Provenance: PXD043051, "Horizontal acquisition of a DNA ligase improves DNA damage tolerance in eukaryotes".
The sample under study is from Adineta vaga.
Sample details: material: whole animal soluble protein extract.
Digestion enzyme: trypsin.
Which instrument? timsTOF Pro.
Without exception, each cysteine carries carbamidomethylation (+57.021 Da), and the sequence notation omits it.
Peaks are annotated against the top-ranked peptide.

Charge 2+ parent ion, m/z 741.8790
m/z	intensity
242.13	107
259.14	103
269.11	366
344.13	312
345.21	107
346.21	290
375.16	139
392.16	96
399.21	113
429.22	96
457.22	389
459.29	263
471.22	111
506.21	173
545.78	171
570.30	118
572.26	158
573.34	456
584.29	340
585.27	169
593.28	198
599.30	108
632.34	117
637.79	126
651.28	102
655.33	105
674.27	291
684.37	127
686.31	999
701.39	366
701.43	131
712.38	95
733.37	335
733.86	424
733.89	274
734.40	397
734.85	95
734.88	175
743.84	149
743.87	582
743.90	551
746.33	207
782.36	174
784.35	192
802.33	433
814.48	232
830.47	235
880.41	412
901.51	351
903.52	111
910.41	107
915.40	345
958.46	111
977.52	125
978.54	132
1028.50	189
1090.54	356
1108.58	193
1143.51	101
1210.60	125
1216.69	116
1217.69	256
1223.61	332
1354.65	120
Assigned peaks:
y3	346.21
y4	459.29
y5	573.34
y6	701.39
y7	814.48
y9	1108.58
y10	1223.61
y11	1354.65
b3	375.16
b4	506.21
b6	782.36
b7	910.41
y6-NH3	684.37
b2-H2O	242.13
precursor-NH3²⁺	733.37
precursor-NH3²⁺ M+1	733.86
Possible sequences: {"KMDMYIQNLAQK": "99%"}
Elemental formula: C64H107N17O19S2
Calculated monoisotopic mass: 1481.7371 Da
Error: +4.3 ppm
Matched intensity: 26%